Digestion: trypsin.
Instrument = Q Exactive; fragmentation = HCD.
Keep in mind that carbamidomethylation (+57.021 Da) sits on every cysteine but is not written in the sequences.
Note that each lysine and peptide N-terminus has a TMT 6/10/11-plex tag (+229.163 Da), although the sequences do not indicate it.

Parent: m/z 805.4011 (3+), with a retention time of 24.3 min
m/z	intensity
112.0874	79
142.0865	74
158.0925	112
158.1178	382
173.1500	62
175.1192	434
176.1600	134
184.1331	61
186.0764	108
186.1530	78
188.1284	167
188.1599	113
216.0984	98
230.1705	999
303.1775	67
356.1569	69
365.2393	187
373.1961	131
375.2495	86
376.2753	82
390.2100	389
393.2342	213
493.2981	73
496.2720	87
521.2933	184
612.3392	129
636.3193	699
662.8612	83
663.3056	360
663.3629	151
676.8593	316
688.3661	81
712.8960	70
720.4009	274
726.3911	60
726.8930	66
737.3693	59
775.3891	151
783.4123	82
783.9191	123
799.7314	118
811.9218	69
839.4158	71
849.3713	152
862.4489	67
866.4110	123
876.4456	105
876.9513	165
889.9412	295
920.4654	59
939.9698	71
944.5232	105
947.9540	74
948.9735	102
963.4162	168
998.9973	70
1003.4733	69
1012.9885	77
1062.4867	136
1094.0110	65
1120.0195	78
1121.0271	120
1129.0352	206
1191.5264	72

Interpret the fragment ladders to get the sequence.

Precursor m/z = 805.4011, charge = 3+, neutral mass = 2413.181 Da.

Start at 19.018 (water plus a proton) and follow the y series from the C-terminus:
y1 175.1192: +156.1014 = R
y2 303.1775: +128.0583 = Q
y3 390.2100: +87.0325 = S
y? 663.3056: +273.0956 = possibly C(+57.02) + L/I, or S + W
y? 849.3713: +186.0657 = possibly W, or A + D, or E + G
y? 963.4162: +114.0449 = N
y? 1062.4867: +99.0705 = V
y? 1191.5264: +129.0397 = E
Last y ion to MH+: 1222.66 = a gap of unknown composition

Beginning at a proton (1.007), read the b ions from the N-terminus:
b1 393.2342: +392.2269 = Y with the terminal +229.16
b2 521.2933: +128.0591 = Q
b3 636.3193: +115.0260 = D
b4 737.3693: +101.0500 = T
b5 866.4110: +129.0417 = E

Joining the ladders at b 866.4110 and y 1191.5264: 357.26 = K(+229.16)

What the steps support is YQDTEKEVN[186.0657][273.0956]SQR; they leave the rest open.

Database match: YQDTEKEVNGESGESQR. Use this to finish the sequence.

- GE: calculated 186.064, observed 186.0657
- SGE: calculated 273.096, observed 273.0956
Whole peptide: calculated 2413.176 Da, measured 2413.181.

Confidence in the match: 0.99
Labelled peaks: {"intact tag": 230.1705, "b3": 636.3193, "y1": 175.1192, "y3": 390.2100, "y6": 663.3056, "b7++": 676.8593, "y14++": 889.9412, "b1": 393.2342, "a1": 365.2393, "b2": 521.2933, "y9": 963.4162, "b11++ M+1": 876.9513, "y8": 849.3713, "y10": 1062.4867, "b6++": 612.3392, "b9++ M+1": 783.9191, "b5": 866.4110, "p-NH3+++": 799.7314, "y1-NH3": 158.0925, "b11++": 876.4456, "internal-SQ": 216.0984, "b9++": 783.4123, "immonium R-NH3": 112.0874, "b14++": 1012.9885, "a2": 493.2981, "y11": 1191.5264, "y13++": 839.4158, "b13-NH3++": 939.9698, "b10++": 811.9218, "y2": 303.1775, "b8++ M+1": 726.8930, "b8++": 726.3911, "b4": 737.3693}